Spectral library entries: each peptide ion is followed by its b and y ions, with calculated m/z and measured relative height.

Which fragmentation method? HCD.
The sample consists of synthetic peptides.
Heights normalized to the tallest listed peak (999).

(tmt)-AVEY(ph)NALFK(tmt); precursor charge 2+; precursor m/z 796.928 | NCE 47
301.207 | 999 "b1"; 376.276 | 320 "y1"; 400.276 | 440 "b2"; 523.344 | 250 "y2"; 529.318 | 420 "b3"; 636.428 | 90 "y3"; 707.465 | 50 "y4"; 772.348 | 100 "b4"; 821.508 | 30 "y5"; 886.391 | 210 "b5";
957.428 | 70 "b6"; 1070.512 | 20 "b7"

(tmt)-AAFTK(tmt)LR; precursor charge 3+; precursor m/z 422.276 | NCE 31
175.119 | 929 "y1"; 288.203 | 200 "y2"; 301.207 | 60 "b1"; 372.244 | 200 "b2"; 482.811 | 150 "y6^2"; 489.313 | 999 "b5^2"; 519.313 | 180 "b3"; 545.855 | 509 "b6^2"; 620.361 | 40 "b4"; 746.509 | 30 "y4"

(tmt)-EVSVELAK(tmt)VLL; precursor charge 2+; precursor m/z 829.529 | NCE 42
245.186 | 10 "y2"; 359.213 | 999 "b1"; 458.281 | 400 "b2"; 545.313 | 450 "b3"; 644.382 | 300 "b4"; 657.905 | 500 "b8^2"; 701.512 | 120 "y4"; 707.440 | 180 "b9^2"; 763.982 | 60 "b10^2"; 772.549 | 110 "y5";
773.424 | 500 "b5"; 885.633 | 60 "y6"; 886.508 | 260 "b6"; 957.545 | 210 "b7"; 1014.676 | 50 "y7"; 1113.745 | 20 "y8"; 1200.776 | 40 "y9"; 1299.845 | 30 "y10"

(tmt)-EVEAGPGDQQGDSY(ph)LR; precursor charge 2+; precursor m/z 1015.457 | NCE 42
175.119 | 440 "y1"; 288.203 | 70 "y2"; 359.213 | 999 "b1"; 458.281 | 380 "b2"; 531.233 | 40 "y3"; 587.324 | 689 "b3"; 618.265 | 569 "y4"; 658.361 | 290 "b4"; 715.382 | 250 "b5"; 733.292 | 30 "y5";
790.313 | 80 "y6"; 812.435 | 10 "b6"; 869.457 | 50 "b7"; 984.484 | 170 "b8"; 1046.430 | 30 "y8"; 1112.542 | 30 "b9"; 1315.531 | 30 "y11"; 1372.553 | 20 "y12"; 1412.649 | 20 "b12"; 1443.590 | 20 "y13"

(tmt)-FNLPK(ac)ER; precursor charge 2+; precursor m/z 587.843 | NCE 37
175.119 | 999 "y1"; 304.162 | 60 "y2"; 377.239 | 310 "b1"; 491.282 | 669 "b2"; 571.320 | 330 "y4"; 604.366 | 619 "b3"; 684.404 | 60 "y5"; 701.418 | 50 "b4"; 798.447 | 150 "y6"; 871.524 | 110 "b5"